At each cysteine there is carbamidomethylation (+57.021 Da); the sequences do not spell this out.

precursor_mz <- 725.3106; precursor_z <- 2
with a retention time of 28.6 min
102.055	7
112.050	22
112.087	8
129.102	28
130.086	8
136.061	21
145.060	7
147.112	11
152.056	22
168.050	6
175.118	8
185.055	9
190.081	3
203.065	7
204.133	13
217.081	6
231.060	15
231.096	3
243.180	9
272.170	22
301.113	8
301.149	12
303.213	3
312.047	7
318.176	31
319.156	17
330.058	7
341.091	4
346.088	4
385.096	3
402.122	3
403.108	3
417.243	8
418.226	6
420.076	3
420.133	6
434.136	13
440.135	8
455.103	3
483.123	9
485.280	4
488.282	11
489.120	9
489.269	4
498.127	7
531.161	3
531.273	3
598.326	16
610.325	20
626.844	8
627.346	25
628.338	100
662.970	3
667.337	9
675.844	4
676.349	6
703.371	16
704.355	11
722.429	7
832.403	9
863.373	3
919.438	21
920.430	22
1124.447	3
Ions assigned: 147.11 y1; 204.13 y2; 318.18 y3; 417.24 y4; 488.28 y5; 703.37 y7; 832.40 y8; 919.44 y9; 231.06 b2; 346.09 b3; 403.11 b4; 531.16 b5; 129.10 y1-H2O; 130.09 y1-NH3; 301.15 y3-NH3; 385.10 b4-H2O; 203.07 a2; 301.11 internal DGQ; 102.06 Imm-E
Peptide: DDDGQSESQAVNGK
Chance of being right: 99%
Other candidates: -
PTMs: none | Calculated monoisotopic mass: 1448.6015 Da | Precursor error: +3.5 ppm | Matched intensity: 30% | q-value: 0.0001 | Protein match: Chromogranin-A (Chga, P10354) | Protein positions: 281-294 | Protein's organism: Rattus norvegicus

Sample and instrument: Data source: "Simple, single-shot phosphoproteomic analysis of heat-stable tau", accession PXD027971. Species listed for the study: Macaca mulatta and Rattus norvegicus. Protease: trypsin. The instrument used was Q Exactive.